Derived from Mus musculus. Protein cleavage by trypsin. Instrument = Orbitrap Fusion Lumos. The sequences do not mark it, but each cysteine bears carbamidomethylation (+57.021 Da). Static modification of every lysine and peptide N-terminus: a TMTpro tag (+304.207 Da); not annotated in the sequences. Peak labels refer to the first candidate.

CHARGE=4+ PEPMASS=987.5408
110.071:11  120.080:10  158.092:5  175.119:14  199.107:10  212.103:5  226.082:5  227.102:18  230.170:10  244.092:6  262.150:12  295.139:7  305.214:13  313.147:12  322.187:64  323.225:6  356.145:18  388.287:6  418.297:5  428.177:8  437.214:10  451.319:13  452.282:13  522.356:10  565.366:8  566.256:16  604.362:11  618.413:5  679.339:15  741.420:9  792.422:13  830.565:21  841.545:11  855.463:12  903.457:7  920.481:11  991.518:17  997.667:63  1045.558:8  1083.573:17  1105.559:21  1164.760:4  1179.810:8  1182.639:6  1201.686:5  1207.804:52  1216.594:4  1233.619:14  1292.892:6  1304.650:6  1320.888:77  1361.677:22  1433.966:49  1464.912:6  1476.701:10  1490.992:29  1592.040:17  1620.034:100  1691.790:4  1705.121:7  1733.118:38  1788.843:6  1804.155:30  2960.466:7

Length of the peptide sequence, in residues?
30 residues.

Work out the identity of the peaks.
m/z 175.119: y1
m/z 322.187: y2
m/z 437.214: y3
m/z 566.256: y4
m/z 679.339: y5
m/z 792.422: y6
m/z 920.481: y7
m/z 991.518: y8
m/z 1105.559: y9
m/z 1233.619: y10
m/z 1304.650: y11
m/z 1361.677: y12
m/z 1476.701: y13
m/z 1691.790: y15
m/z 1788.843: y16
m/z 452.282: b1
m/z 565.366: b2
m/z 997.667: b3
m/z 1207.804: b5
m/z 1320.888: b6
m/z 1433.966: b7
m/z 1490.992: b8
m/z 1620.034: b9
m/z 1733.118: b10
m/z 1804.155: b11
m/z 158.092: y1-17
m/z 903.457: y7-17
m/z 1216.594: y10-17
m/z 1179.810: a5
m/z 1292.892: a6
m/z 1592.040: a9
m/z 1705.121: a10
m/z 199.107: internal PE-28
m/z 227.102: internal PE
m/z 244.092: internal QD
m/z 295.139: internal PSQ-18
m/z 313.147: internal PSQ
m/z 356.145: internal PEE
m/z 428.177: internal PSQD
m/z 120.080: Imm-F
m/z 305.214: intact tag

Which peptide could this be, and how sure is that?
FLKPLLIGELAPEEPSQDGAQNAQLIEDFR
Certainty: 99%

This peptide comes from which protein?
Fatty acid desaturase 3 (Fads3, Q9JJE7), residues 91 to 120.